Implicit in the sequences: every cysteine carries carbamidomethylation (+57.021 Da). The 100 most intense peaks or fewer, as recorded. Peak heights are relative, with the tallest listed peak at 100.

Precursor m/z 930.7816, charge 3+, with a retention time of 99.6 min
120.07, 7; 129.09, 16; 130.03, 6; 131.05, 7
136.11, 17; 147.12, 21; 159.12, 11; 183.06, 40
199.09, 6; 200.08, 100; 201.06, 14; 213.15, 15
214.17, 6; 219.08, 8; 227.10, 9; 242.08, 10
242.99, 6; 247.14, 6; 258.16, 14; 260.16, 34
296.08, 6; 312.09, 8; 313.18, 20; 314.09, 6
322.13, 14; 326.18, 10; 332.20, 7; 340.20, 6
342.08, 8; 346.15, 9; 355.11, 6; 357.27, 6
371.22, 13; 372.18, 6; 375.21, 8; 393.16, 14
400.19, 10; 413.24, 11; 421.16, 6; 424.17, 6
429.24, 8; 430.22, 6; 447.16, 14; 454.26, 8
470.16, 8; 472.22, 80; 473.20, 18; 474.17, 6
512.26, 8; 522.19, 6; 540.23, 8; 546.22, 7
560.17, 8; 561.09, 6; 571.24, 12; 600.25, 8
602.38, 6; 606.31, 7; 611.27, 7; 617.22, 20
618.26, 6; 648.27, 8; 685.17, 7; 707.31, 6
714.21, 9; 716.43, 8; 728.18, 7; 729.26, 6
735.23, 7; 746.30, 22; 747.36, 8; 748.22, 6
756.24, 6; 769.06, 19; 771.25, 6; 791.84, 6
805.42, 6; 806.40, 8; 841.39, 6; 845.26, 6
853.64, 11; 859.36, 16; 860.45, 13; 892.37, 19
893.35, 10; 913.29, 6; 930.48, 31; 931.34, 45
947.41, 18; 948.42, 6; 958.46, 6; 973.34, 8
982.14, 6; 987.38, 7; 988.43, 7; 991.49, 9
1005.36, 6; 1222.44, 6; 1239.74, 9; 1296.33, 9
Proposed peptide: AQLSSPEDQEDQDDIKVSSFVPDLK (confidence 99%)
Chemical formula: C119H188N30O47
Calculated monoisotopic mass: 2789.3243 Da
Matched intensity: 41%
Bonds covered: 14 of 24
Neutral mass: 2789.323 Da
Order not fixed by the main ion series: A1-Q2, P6-D8, Q9-E10, D11-K16, S19-F20
Matched peaks: 120.07 = imm F, 129.09 = y1-H2O, 147.12 = y1, 183.06 = b2-NH3, 200.08 = b2, 242.08 = y2-H2O, 260.16 = y2, 313.18 = b3, 375.21 = y3, 400.19 = b4, 454.26 = y4-H2O, 470.16 = b5-NH3, 472.22 = y4, 473.20 = y4 iso1, 571.24 = y5, 769.06 = y20^3, 805.42 = y7, 853.64 = y15^2, 892.37 = y8, 893.35 = y8 iso1, 982.14 = y17^2, 991.49 = y9, 1239.74 = y22^2, 1296.33 = y23^2

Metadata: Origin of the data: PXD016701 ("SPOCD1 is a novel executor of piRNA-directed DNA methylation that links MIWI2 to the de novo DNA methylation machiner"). Sample: Mus musculus. The sample: material: foetal testis; time: embryonic day 16.5; genotype: Spocd1 HA-tagged (Spocd1HA/+); treatment: benzonase; extract: anti-HA immunoprecipitation. The peptides result from digestion with trypsin. Spectra were recorded on Orbitrap Fusion Lumos using HCD fragmentation. Fragment masses are of low resolution, good to about 0.5 m/z.